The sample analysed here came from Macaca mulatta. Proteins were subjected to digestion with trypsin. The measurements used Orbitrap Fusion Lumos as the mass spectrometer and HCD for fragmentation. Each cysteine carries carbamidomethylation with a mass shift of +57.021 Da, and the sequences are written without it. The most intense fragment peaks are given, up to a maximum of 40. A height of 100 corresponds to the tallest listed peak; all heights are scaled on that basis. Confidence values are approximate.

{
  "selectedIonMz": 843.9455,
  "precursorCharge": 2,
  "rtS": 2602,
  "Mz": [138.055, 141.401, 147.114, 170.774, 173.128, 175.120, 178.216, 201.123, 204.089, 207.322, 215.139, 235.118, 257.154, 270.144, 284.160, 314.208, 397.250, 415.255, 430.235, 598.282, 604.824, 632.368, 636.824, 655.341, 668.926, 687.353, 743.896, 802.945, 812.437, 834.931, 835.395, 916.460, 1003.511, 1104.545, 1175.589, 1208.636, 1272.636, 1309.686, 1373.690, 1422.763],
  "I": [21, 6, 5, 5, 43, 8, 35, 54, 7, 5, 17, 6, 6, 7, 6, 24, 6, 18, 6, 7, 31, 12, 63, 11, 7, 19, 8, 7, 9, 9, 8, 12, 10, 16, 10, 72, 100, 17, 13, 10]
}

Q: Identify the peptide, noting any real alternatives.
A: TVLTPATSHM(ox)GSVTIR
Probability correct: 0.99

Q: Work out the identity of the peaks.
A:
173.128	a2
175.120	y1
201.123	b2
215.139	int(LT)
270.144	int(TPA)
314.208	b3
397.250	b4-H2O
415.255	b4
604.824	y12-CH4SO++
632.368	y6
636.824	y12++
687.353	y13++
743.896	y14++
834.931	parent-H2O++
916.460	y8
1003.511	y9
1104.545	y10
1175.589	y11
1208.636	y12-CH4SO
1272.636	y12
1309.686	y13-CH4SO
1373.690	y13

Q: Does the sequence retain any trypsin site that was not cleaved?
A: None.